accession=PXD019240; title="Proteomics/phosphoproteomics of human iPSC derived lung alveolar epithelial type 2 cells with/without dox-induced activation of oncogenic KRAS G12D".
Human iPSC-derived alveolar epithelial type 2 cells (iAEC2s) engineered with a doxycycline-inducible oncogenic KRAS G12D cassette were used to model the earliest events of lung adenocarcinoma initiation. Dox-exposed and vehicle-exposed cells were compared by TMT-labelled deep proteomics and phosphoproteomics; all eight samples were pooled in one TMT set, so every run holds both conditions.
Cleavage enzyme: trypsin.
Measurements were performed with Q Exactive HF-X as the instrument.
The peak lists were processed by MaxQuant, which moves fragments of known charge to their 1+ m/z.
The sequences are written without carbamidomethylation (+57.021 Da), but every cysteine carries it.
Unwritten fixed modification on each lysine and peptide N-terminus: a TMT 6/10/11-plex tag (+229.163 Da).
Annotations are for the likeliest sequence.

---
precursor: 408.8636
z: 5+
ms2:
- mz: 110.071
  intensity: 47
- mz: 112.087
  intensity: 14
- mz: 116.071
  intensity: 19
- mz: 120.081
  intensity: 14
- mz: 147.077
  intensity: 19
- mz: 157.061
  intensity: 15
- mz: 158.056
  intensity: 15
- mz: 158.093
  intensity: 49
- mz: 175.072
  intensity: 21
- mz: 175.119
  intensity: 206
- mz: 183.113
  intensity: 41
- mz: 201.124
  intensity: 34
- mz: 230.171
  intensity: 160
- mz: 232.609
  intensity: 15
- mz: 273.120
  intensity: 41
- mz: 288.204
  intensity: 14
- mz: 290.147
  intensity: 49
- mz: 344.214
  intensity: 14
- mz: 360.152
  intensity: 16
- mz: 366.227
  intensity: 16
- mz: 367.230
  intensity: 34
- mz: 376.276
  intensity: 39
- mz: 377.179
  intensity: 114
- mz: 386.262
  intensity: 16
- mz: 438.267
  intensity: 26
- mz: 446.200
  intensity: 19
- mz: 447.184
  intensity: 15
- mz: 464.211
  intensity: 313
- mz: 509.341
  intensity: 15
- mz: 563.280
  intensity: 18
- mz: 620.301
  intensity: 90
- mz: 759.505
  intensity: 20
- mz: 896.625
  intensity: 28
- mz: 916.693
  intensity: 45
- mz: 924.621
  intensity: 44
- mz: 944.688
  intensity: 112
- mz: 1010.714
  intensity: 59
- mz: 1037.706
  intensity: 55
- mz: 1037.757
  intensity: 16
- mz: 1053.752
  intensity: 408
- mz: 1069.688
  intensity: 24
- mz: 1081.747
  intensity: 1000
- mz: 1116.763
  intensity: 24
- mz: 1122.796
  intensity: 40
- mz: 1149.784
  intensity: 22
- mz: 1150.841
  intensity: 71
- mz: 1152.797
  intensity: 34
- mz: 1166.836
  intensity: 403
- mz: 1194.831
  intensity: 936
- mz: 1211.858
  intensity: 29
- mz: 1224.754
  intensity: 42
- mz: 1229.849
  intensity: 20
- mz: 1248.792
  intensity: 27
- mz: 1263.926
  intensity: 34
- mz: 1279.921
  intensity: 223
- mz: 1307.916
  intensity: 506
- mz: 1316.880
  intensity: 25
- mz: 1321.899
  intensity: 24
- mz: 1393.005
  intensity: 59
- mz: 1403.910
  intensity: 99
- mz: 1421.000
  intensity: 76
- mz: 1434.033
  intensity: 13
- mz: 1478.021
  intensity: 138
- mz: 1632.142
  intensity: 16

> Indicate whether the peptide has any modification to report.
Nope.

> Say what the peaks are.
y1 +R 175.119
y2 +D 290.147
y3 +S 377.179
y4 +S 464.211
y4^2+ 232.609
y5 +V 563.280
y6 +G 620.301
b2 +KK 944.688
b3 +H 1081.747
b4 +L 1194.831
b5 +L 1307.916
b6 +I 1421.000
b7 +G 1478.021
y1-17 158.093
y2-17 273.120
y3-17 360.152
y4-18 446.200
y4-17 447.184
a2 916.693
a3 1053.752
a4 1166.836
a5 1279.921
a6 1393.005
int(SS-28) 147.077
int(SS-18) 157.061
int(SS) 175.072
H immonium 110.071
R-17 immonium 112.087
cleaved tag 230.171

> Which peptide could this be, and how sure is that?
KKHLLIGVSSDR - confident